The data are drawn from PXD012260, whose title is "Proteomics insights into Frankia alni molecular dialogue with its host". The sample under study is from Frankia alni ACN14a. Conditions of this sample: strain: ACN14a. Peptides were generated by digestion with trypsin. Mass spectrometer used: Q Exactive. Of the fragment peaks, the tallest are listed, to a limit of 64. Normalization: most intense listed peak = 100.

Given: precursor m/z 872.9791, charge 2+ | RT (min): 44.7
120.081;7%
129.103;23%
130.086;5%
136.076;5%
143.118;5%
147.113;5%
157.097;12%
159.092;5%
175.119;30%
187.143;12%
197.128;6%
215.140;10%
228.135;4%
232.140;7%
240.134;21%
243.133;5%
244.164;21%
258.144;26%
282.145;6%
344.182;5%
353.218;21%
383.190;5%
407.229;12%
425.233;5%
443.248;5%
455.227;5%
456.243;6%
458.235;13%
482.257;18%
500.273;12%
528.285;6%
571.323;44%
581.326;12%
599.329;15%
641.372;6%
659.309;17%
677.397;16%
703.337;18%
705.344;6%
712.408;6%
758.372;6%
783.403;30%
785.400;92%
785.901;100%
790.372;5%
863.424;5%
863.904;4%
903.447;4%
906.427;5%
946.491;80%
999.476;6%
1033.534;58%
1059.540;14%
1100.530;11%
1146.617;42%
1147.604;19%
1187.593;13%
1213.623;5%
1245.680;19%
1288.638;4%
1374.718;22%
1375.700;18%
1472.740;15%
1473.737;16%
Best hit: GVTIEVLSPGDGKTFPK
Assignment confidence: 0.99
From protein: Peptidyl-prolyl cis-trans isomerase (fklB, Q0RKE4); Location: 2-18; Stretches of unproven order: G1-V2, G10-D11, G12-F15
Peak labels: y1 at 147.113; y2 at 244.164; y6 at 677.397; y8^2 at 425.233; y9 at 946.491; y10 at 1033.534; y11 at 1146.617; y12 at 1245.680; y13 at 1374.718; b2 at 157.097; b3 at 258.144; b5 at 500.273; b6 at 599.329; y1-NH3 at 130.086; b3-H2O at 240.134; b4-H2O at 353.218; b5-H2O at 482.257; b6-H2O at 581.326; a2 at 129.103; int. TI-CO at 187.143; int. TI-H2O at 197.128; int. TI at 215.140; int. IE at 243.133; int. TIE at 344.182; int. VTIE at 443.248; int. PGDGK at 455.227; F immonium at 120.081